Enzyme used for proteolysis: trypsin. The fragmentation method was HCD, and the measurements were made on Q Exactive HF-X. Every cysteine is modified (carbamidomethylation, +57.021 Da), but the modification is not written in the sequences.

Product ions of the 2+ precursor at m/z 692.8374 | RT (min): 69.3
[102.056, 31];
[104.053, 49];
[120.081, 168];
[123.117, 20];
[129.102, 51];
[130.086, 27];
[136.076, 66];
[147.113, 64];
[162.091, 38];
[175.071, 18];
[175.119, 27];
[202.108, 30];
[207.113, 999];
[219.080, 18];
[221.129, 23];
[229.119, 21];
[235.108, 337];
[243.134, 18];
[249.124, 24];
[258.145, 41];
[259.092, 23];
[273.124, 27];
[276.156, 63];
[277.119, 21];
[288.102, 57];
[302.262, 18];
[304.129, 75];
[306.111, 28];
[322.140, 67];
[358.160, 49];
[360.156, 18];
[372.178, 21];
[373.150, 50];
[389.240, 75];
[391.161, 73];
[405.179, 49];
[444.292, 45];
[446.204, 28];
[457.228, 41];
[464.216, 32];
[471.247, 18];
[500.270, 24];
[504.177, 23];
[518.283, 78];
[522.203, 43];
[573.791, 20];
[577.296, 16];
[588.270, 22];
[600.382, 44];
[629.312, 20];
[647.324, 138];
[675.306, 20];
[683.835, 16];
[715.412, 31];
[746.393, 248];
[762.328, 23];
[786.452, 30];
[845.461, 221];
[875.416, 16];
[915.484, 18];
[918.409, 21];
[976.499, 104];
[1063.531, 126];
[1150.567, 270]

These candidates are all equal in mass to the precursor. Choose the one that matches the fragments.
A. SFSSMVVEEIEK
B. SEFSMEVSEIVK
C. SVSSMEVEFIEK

Answer: A
b and y ions matched: 12 for A, 1 for B and 3 for C.

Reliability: high, 99%
Fragment annotation: [(207.113, "a2"), (235.108, "b2"), (1150.567, "y10"), (746.393, "y6"), (845.461, "y7"), (120.081, "imm. F"), (647.324, "y5"), (1063.531, "y9"), (976.499, "y8"), (518.283, "y4"), (389.240, "y3"), (304.129, "b3-H2O"), (391.161, "b4-H2O"), (322.140, "b3"), (147.113, "y1"), (276.156, "y2"), (288.102, "int. SSM-H2O"), (129.102, "y1-H2O"), (405.179, "int. SSMV"), (104.053, "imm. M"), (358.160, "int. VEE"), (522.203, "b5-H2O"), (457.228, "int. VVEE"), (258.145, "y2-H2O"), (102.056, "imm. E"), (306.111, "int. SSM"), (130.086, "y1-NH3"), (500.270, "y4-H2O"), (259.092, "int. EE"), (229.119, "int. VE"), (372.178, "int. EEI"), (629.312, "y5-H2O"), (243.134, "int. EI"), (175.071, "int. SS"), (219.080, "int. SM"), (471.247, "int. VEEI"), (683.835, "precursor-H2O(2+)")]